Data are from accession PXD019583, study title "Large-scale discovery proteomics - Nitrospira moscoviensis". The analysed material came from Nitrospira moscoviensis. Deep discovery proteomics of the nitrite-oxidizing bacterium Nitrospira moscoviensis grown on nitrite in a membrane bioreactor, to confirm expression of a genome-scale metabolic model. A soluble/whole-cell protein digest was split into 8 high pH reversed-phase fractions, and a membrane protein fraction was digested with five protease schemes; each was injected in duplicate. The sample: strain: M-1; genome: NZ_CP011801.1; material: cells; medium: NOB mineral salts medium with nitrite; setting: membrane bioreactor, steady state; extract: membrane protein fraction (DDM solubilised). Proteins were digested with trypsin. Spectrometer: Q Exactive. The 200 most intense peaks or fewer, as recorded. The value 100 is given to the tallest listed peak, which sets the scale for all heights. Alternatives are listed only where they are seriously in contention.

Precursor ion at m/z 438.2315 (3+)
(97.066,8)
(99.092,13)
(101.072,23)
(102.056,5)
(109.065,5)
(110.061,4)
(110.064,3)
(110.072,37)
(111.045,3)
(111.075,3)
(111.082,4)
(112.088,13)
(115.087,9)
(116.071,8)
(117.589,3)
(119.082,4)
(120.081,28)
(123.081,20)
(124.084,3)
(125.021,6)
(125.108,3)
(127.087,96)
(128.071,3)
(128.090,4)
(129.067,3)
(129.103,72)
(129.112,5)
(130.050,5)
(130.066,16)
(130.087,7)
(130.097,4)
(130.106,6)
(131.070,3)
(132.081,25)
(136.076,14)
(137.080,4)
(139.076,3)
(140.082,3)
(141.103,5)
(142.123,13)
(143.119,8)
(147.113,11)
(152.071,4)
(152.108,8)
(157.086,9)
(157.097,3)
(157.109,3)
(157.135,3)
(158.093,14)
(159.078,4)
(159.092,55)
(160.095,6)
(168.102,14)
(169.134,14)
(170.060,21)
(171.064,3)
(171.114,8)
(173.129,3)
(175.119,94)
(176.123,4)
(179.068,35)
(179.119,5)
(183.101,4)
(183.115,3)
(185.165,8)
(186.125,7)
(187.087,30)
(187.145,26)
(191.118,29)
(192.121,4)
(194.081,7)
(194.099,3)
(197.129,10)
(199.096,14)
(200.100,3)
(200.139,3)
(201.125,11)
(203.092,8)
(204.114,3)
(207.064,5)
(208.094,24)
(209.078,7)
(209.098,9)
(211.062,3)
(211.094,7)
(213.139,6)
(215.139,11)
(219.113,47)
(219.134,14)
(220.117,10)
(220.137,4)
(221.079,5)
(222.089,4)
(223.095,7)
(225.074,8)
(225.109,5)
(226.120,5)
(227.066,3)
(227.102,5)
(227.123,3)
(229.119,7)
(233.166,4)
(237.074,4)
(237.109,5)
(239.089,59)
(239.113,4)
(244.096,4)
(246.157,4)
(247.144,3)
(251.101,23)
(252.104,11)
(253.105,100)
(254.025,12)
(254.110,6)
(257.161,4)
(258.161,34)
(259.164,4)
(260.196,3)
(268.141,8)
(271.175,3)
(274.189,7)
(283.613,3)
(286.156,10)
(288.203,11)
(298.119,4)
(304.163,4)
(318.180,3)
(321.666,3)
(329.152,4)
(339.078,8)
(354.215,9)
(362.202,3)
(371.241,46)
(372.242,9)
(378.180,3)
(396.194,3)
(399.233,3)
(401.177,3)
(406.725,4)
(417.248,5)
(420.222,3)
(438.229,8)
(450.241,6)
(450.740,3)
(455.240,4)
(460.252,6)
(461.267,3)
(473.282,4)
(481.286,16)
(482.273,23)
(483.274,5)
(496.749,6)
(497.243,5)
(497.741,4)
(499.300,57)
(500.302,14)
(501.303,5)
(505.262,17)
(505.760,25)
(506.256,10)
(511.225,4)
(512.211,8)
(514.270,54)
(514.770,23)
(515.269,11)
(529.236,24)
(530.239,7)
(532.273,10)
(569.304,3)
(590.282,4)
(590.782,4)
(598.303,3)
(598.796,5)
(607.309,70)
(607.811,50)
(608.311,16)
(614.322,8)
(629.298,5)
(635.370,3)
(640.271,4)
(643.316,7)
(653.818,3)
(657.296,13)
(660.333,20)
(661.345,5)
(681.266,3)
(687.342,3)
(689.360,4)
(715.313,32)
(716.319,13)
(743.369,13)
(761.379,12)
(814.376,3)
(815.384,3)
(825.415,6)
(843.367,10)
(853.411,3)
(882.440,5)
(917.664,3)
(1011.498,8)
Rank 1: VWQREDQPVR
Probability correct: 99%
Modifications: none
Molecular formula: C57H89N19O17
Monoisotopic mass: 1311.6684 Da
Mass error: +3.3 ppm
From protein: Putative Outer membrane lipoprotein Slp (NITMOv2_0556, A0A0K2G8S3)
Protein positions: 144-153
Taxon: Nitrospira moscoviensis
Order taken from the database: none
Ion assignments:
  175.119 y1
  274.189 y2
  371.241 y3
  186.125 y3++
  499.300 y4
  614.322 y5
  743.369 y6
  450.241 y7++
  514.270 y8++
  607.309 y9++
  286.156 b2
  157.109 y1-H2O
  158.093 y1-NH3
  257.161 y2-NH3
  354.215 y3-NH3
  481.286 y4-H2O
  482.273 y4-NH3
  882.440 y7-NH3
  505.262 y8-H2O++
  505.760 y8-NH3++
  598.303 y9-H2O++
  598.796 y9-NH3++
  258.161 a2
  438.229 parent+++
  401.177 internal RED
  529.236 internal QRED
  101.072 immonium Q
  102.056 immonium E
  112.088 immonium R-NH3
  159.092 immonium W
  160.095 immonium W isotope
  176.123 y1 isotope
  259.164 a2 isotope
  372.242 y3 isotope
  450.740 y7++ isotope
  483.274 y4-NH3 isotope
  500.302 y4 isotope
  501.303 y4 2nd isotope
  506.256 y8-NH3++ isotope
  514.770 y8++ isotope
  515.269 y8++ 2nd isotope
  530.239 internal QRED isotope
  607.811 y9++ isotope
  608.311 y9++ 2nd isotope